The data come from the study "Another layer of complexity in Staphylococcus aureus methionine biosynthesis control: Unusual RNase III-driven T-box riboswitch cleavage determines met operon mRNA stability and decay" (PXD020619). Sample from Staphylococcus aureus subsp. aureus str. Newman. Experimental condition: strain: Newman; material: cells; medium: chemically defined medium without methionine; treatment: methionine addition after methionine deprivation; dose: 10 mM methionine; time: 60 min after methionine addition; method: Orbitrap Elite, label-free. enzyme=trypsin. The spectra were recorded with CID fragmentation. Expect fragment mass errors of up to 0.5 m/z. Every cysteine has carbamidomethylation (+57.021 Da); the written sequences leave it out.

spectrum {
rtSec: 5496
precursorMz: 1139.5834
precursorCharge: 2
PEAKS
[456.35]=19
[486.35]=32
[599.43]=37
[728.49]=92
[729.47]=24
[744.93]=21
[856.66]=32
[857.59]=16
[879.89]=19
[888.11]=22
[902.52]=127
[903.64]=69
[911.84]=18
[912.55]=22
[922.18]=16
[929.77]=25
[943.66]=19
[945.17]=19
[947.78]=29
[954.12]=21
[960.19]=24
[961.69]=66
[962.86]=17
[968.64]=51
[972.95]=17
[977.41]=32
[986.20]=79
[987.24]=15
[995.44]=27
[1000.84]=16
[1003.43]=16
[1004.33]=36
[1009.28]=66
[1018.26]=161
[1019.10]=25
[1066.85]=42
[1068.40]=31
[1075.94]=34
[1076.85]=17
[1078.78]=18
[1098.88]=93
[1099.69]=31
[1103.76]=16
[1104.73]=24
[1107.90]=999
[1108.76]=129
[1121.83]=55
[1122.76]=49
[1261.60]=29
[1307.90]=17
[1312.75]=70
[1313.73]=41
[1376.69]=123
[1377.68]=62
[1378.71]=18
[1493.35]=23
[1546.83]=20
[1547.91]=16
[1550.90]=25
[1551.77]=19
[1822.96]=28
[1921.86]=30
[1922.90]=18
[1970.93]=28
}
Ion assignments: y4 = 456.35, y8 = 902.52, y13 = 1550.90, b4 = 486.35, b5 +I = 599.43, b6 +E = 728.49, b7 +K = 856.66, b10 +M[Oxidation]EE = 1261.60, b11 +D = 1376.69, b13 +GL = 1546.83, b15 +FE = 1822.96, b17^2+ +VL = 1018.26, y15-H2O^2+ = 888.11, a9 = 1104.73, b6 13C = 729.47, b7 13C = 857.59, y8 13C = 903.64, b11 13C = 1377.68, b13 13C = 1547.91, y13 13C = 1551.77
Peptide call: RISEIEKM[Oxidation]EEDGLFEVLPK (99%)
Modified residues: oxidation on M8 | Formula: C100H164N24O34S | Monoisotopic mass: 2277.1562 Da | Precursor error: -1.8 ppm | Bonds covered: 9 of 18 | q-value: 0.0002 | Measured neutral mass: 2277.152 Da